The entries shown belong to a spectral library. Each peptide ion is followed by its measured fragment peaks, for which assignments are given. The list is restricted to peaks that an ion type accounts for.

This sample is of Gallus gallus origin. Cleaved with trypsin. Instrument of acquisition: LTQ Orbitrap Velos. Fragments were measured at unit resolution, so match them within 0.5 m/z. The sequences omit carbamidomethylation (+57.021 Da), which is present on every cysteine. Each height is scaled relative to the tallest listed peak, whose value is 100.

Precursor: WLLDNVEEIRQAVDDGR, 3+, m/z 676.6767
> m/z: 458.95 | I: 4 "y8(2+)"
> m/z: 515.43 | I: 3 "y9(2+)"
> m/z: 644.62 | I: 13 "y11(2+)"
> m/z: 693.94 | I: 4 "y12(2+)"
> m/z: 751.10 | I: 13 "y13(2+)"
> m/z: 760.22 | I: 3 "y7"
> m/z: 808.67 | I: 27 "y14(2+)"
> m/z: 865.22 | I: 100 "y15(2+)"
> m/z: 921.78 | I: 11 "y16(2+)"
ID confidence: 99%

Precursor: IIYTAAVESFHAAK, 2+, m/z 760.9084
> m/z: 426.29 | I: 9 "y4"
> m/z: 515.90 | I: 11 "y10(2+)"
> m/z: 544.37 | I: 8 "b5-18"
> m/z: 566.45 | I: 11 "y11(2+)"
> m/z: 573.34 | I: 12 "y5"
> m/z: 615.41 | I: 11 "b6-18"
> m/z: 633.35 | I: 8 "b6"
> m/z: 647.96 | I: 81 "y12(2+)"
> m/z: 660.41 | I: 38 "y6"
> m/z: 661.42 | I: 14 "y6 iso1"
> m/z: 715.43 | I: 8 "b7-17"
> m/z: 732.47 | I: 10 "b7"
> m/z: 789.46 | I: 82 "y7"
> m/z: 790.45 | I: 29 "y7 iso1"
> m/z: 888.42 | I: 68 "y8"
> m/z: 889.50 | I: 35 "y8 iso1"
> m/z: 959.53 | I: 100 "y9"
> m/z: 960.52 | I: 46 "y9 iso1"
> m/z: 1030.49 | I: 46 "y10"
> m/z: 1031.53 | I: 26 "y10 iso1"
> m/z: 1131.55 | I: 31 "y11"
> m/z: 1132.53 | I: 14 "y11 iso1"
> m/z: 1294.62 | I: 34 "y12"
> m/z: 1295.62 | I: 23 "y12 iso1"
> m/z: 1374.76 | I: 9 "b13"
ID confidence: 99%